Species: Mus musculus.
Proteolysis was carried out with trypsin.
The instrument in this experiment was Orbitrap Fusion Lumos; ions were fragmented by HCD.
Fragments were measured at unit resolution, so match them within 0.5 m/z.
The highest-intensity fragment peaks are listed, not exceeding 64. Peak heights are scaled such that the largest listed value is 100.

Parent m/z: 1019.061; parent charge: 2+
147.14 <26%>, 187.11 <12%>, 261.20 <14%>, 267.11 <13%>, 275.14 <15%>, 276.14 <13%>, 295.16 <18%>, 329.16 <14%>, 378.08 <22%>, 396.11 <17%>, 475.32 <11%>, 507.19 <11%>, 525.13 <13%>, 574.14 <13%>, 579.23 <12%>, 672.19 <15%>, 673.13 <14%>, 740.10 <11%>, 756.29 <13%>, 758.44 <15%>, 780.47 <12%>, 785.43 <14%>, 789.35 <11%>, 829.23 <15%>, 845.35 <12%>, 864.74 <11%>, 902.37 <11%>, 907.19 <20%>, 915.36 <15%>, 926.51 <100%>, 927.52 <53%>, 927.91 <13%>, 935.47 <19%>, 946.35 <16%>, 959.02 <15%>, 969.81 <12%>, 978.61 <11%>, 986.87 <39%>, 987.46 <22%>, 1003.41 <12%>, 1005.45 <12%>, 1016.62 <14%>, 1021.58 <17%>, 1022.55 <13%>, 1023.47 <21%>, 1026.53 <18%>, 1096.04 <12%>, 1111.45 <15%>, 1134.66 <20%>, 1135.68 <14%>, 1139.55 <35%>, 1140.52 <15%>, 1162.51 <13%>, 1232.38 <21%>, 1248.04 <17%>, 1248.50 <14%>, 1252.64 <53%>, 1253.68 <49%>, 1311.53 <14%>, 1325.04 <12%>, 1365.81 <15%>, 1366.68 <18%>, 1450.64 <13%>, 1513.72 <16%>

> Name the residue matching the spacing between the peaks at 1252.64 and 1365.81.
The gap equals 113.17 and corresponds to leucine or isoleucine (L/I), which has a residue mass of 113.08.

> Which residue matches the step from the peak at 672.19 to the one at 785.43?
The gap equals 113.24 and corresponds to leucine or isoleucine (L/I), which has a residue mass of 113.08.

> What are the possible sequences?
M[+15.9949]FTEFILNVPAGLLTVQK (99%)

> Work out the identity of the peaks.
926.51 [y9]; 927.52 [y9 isotope]; 1252.64 [y12]; 1253.68 [y12 isotope]; 1139.55 [y11]; 147.14 [y1]; 378.08 [b3-H2O]; 295.16 [b2]; 396.11 [b3]; 1111.45 [b9]; 275.14 [y2]; 1140.52 [y11 isotope]; 758.44 [y7]; 829.23 [y8]; 672.19 [b5]; 1365.81 [y13]; 785.43 [b6]; 267.11 [a2]; 525.13 [b4]; 475.32 [y4]; 507.19 [b4-H2O]

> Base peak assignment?
mz=926.51; ion=y9; description=the last 9 residues (PAGLLTVQK), charge 1+